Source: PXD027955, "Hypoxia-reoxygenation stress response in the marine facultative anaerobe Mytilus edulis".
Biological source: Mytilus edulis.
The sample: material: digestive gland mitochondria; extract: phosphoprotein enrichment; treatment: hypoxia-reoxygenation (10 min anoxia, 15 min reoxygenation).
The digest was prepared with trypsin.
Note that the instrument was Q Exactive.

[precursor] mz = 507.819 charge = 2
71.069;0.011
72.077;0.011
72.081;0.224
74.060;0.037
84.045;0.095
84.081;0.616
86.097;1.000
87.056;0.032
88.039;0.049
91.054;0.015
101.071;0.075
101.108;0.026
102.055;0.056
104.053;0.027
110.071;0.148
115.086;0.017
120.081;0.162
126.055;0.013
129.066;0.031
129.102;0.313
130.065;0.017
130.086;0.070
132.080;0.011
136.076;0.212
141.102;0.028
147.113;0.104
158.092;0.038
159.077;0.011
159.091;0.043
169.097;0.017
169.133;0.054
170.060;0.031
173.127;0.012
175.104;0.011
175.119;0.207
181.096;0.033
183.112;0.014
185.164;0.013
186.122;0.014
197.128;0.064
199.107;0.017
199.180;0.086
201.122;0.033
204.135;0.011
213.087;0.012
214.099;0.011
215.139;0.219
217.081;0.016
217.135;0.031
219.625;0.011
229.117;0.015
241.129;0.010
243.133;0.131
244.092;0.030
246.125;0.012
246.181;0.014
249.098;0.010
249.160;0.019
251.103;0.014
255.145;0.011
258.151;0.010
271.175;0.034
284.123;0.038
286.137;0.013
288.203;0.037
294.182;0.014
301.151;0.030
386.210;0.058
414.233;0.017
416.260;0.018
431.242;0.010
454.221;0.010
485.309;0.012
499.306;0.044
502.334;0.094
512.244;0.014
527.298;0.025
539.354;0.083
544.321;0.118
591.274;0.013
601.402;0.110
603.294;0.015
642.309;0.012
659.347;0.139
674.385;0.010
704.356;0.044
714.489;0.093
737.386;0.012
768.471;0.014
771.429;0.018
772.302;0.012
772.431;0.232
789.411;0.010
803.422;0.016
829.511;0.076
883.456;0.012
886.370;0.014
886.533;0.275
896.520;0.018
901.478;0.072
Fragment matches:
ion	m/z
imm V	72.081
imm T	74.060
imm K-NH3	84.081
imm L/I	86.097
imm D	88.039
a1	101.108
y1-NH3	158.092
b2-NH3	169.097
y1	175.119
b2	186.122
b4-NH3^2	199.107
y2-NH3	271.175
b3-NH3	284.123
int. GDI	286.137
y2	288.203
b3	301.151
b4	414.233
y4-NH3	485.309
precursor-NH3^2	499.306
y4	502.334
y5	601.402
y6	714.489
y7	829.511
y8	886.533
Proposed peptide: KGDIVTLLR
Assignment confidence: high
Mods: none; Calculated mass: 1013.6233 Da; Precursor neutral mass: 1013.623 Da; Residues whose order the peaks leave open: T6-L7